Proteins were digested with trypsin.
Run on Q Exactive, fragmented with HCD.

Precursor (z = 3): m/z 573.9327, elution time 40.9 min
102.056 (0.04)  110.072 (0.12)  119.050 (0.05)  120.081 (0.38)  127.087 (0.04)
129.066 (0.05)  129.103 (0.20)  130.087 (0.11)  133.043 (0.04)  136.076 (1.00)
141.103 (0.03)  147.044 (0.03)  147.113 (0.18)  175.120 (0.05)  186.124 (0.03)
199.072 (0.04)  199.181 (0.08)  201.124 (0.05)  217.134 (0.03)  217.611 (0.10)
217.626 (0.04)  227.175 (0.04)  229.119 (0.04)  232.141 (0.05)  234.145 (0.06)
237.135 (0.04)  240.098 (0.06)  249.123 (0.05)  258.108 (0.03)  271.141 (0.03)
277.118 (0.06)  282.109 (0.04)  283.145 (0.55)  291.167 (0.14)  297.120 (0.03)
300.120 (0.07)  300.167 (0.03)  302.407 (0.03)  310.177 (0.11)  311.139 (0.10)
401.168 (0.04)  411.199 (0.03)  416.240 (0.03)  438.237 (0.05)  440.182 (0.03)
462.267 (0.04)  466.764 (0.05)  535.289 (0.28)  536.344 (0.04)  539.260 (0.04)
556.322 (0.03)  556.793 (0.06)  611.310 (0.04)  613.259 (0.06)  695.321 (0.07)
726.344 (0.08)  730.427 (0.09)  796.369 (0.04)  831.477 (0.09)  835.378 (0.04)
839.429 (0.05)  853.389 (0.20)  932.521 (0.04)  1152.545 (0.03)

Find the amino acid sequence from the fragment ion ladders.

The precursor has m/z 573.9327 and charge 3+, which gives a neutral mass of 1718.776 Da.

y ladder as read from the C-terminus, with water plus a proton (19.018) as the base:
y1 147.113: +128.095 = K
y2 234.145: +87.032 = S
y3 291.167: +57.022 = G
y4 438.237: +147.070 = F
y5 535.289: +97.052 = P
y6 695.321: +160.032 = C(+57.02)
y7 796.369: +101.048 = T
y8 853.389: +57.020 = G
y10 1152.545: +299.156 = tentatively L/I + W, order unknown
Last y -> MH+ (whole peptide): 567.24 = residues left unassigned

b ladder as read from the N-terminus, with a proton (1.007) as the base:
b2 311.139: +310.132 = tentatively F + Y, order unknown
b3 440.182: +129.043 = E

Joining the ladders at b 440.182 and y 1152.545: 128.06 = Q

Result: [310.132]EQ[299.156]GTC(cam)PFGSK, incomplete where a mass is shown.

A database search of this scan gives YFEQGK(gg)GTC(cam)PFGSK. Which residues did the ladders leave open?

310.132 Da is YF, whose residues add up to 310.132.
299.156 Da is GK(gg), whose residues add up to 299.159.
Whole peptide: calculated 1718.772 Da, measured 1718.776.

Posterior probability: 0.99
Fragment matches: 102.056 immonium E; 120.081 immonium F; 129.103 y(1)-H2O; 130.087 y(1)-NH3; 133.043 immonium C(cam); 136.076 immonium Y; 147.113 y(1); 234.145 y(2); 240.098 EQ-H2O internal; 249.123 FE-CO internal; 258.108 EQ internal; 277.118 FE internal; 283.145 a(2); 291.167 y(3); 300.167 GK(gg) internal; 311.139 b(2); 438.237 y(4); 440.182 b(3); 535.289 y(5); 539.260 y(9)-H2O++; 695.321 y(6); 796.369 y(7); 835.378 y(8)-H2O; 853.389 y(8); 1152.545 y(10)